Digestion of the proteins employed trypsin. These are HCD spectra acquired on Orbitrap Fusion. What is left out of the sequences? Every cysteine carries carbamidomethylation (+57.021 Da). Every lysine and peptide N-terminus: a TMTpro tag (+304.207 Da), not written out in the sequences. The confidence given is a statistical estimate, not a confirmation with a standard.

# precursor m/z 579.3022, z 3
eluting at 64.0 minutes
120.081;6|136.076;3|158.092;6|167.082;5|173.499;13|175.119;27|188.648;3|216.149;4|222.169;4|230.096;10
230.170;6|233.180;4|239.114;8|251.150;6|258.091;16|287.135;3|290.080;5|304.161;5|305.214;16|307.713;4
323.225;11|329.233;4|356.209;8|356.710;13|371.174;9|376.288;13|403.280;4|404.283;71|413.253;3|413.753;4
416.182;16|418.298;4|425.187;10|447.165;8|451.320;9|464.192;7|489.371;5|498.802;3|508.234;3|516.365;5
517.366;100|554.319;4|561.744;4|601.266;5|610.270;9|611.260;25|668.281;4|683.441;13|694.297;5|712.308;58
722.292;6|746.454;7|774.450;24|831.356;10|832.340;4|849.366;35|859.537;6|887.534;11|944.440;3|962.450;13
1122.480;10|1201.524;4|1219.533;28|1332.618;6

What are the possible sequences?
VLPCLHTFCER
Certainty: confident, 99%

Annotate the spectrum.
120.08 → imm. F
158.09 → y1-NH3
175.12 → y1
230.10 → int PC-CO
239.11 → int HT
251.15 → int LH
258.09 → int PC
287.14 → y2-NH3
290.08 → int CE
304.16 → y2
305.21 → intact tag
371.17 → int LPC
376.29 → a1
404.28 → b1
416.18 → y6-H2O^2+
425.19 → y6^2+
447.17 → y3-NH3
464.19 → y3
489.37 → a2
508.23 → int PCLH
517.37 → b2
554.32 → b7-H2O^2+
561.74 → y8^2+
601.27 → y9-H2O^2+
610.27 → y9^2+
611.26 → y4
694.30 → y5-H2O
712.31 → y5
746.45 → a4
774.45 → b4
831.36 → y6-H2O
832.34 → y6-NH3
849.37 → y6
859.54 → a5
887.53 → b5
944.44 → y7-H2O
962.45 → y7
1122.48 → y8
1201.52 → y9-H2O
1219.53 → y9
1332.62 → y10